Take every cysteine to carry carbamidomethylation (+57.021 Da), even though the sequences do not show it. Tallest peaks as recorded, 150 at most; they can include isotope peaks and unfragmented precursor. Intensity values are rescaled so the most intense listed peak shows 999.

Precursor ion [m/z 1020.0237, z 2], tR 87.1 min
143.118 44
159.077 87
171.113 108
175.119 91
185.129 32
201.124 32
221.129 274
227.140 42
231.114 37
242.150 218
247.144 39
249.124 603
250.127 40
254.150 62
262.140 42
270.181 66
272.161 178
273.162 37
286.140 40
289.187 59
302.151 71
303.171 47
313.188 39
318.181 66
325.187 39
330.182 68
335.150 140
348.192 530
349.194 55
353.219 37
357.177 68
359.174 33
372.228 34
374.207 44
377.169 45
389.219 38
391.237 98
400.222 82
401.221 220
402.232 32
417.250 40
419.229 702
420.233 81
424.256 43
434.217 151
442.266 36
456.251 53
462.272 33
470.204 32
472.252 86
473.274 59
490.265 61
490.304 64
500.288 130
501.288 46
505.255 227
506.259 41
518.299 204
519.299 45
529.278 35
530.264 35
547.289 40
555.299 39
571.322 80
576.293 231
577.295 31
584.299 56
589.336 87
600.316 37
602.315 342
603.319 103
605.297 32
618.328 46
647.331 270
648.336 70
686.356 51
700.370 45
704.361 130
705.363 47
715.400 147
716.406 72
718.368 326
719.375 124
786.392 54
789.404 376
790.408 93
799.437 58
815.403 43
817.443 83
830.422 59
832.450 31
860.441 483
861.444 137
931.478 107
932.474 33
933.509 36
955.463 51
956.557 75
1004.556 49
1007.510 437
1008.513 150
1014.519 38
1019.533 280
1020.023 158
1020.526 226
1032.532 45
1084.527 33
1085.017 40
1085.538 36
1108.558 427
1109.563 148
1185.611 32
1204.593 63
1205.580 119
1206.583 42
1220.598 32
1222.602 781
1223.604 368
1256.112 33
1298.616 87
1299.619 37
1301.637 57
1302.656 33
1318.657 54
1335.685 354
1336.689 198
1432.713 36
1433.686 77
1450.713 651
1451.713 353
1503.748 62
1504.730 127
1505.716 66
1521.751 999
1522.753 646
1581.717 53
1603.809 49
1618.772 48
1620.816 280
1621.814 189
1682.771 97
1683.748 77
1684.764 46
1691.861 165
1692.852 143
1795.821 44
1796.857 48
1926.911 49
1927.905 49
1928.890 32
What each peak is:
175.119  y1
335.150  y2
434.217  y3
505.255  y4
576.293  y5
647.331  y6
718.368  y7
789.404  y8
860.441  y9
1007.510  y10
1108.558  y11
1222.602  y12
1335.685  y13
1450.713  y14
1521.751  y15
1620.816  y16
1691.861  y17
249.124  b2
348.192  b3
419.229  b4
518.299  b5
589.336  b6
704.361  b7
817.443  b8
1032.532  b10
1204.593  y12-H2O
1205.580  y12-NH3
1318.657  y13-NH3
1432.713  y14-H2O
1433.686  y14-NH3
1503.748  y15-H2O
1504.730  y15-NH3
231.114  b2-H2O
330.182  b3-H2O
401.221  b4-H2O
500.288  b5-H2O
571.322  b6-H2O
686.356  b7-H2O
799.437  b8-H2O
1014.519  b10-H2O
221.129  a2
391.237  a4
490.304  a5
1004.556  a10
1020.023  precursor^2
143.118  int(VA-CO)
171.113  int(VA)
242.150  int(AVA)
247.144  int(FV)
270.181  int(VAV)
286.140  int(VAD)
313.188  int(AAAV)
318.181  int(FVA)
357.177  int(AVAD)
417.250  int(FVAV)
250.127  b2+i
349.194  b3+i
420.233  b4+i
501.288  b5-H2O+i
506.259  y4+i
519.299  b5+i
577.295  y5+i
648.336  y6+i
705.363  b7+i
719.375  y7+i
790.408  y8+i
861.444  y9+i
1008.513  y10+i
1020.526  precursor^2+i
1109.563  y11+i
1206.583  y12-NH3+i
1223.604  y12+i
1336.689  y13+i
1451.713  y14+i
1505.716  y15-NH3+i
1522.753  y15+i
1621.814  y16+i
1692.852  y17+i
Best hit: TFVAVADLNTFAAAAAAVCR
Probability correct: 0.99
Not ruled out: none
Molecular formula: C90H143N25O27S | Calculated monoisotopic mass: 2038.0306 Da | Bonds covered: 18 of 19 | Source protein: Transcriptional regulator LrhA (lrhA, A0A6L9JNX2) | Position in protein: 18-37

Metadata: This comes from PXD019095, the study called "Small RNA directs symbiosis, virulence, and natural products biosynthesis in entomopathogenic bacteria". Organism(s): Photorhabdus laumondii. The proteins were cleaved with trypsin. Spectrometer: Q Exactive.